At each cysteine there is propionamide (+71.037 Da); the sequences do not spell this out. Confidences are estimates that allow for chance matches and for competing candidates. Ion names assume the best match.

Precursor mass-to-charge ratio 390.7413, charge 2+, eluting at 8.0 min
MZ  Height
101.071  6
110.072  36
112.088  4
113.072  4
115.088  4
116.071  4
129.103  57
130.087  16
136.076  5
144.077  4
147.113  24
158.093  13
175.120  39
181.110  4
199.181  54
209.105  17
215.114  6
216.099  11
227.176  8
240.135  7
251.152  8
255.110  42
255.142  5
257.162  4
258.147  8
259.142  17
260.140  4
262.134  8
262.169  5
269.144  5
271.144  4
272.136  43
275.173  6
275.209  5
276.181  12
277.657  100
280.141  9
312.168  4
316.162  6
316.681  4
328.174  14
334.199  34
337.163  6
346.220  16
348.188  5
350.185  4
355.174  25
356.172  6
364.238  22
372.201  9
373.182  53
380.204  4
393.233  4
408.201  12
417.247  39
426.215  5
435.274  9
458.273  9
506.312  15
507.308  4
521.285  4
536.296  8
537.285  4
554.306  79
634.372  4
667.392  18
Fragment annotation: Q immonium at 101.071 | H immonium at 110.072 | y1-H2O at 129.103 | y1-NH3 at 130.087 | y1 at 147.113 | int HA-CO at 181.110 | a2 at 199.181 | int HA at 209.105 | b2 at 227.176 | int LH at 251.152 | y2-H2O at 257.162 | y2-NH3 at 258.147 | y5-NH3++ at 269.144 | int AAQ at 271.144 | y2 at 275.173 | y5++ at 277.657 | int HAA at 280.141 | y6++ at 334.199 | b3 at 364.238 | int HAAQ at 408.201 | y4 at 417.247 | b4 at 435.274 | b5 at 506.312 | y5-NH3 at 537.285 | y5 at 554.306 | b6 at 634.372 | y6 at 667.392
Suggested sequence: LLHAAQK
Estimated probability: 99%
Formula: C35H61N11O9
Monoisotopic mass: 779.4654 Da
Bonds covered: 6 of 6
From protein: Fe-S oxidoreductase (SAMN02745219_00879, A0A1M6DAP5)
Observed mass: 779.468 Da
Stretches of unproven order: none

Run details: organism=Desulfofundulus sp. TPOSR. Proteins were proteolysed with trypsin. Fragmentation: HCD; instrument: Orbitrap Exploris 480.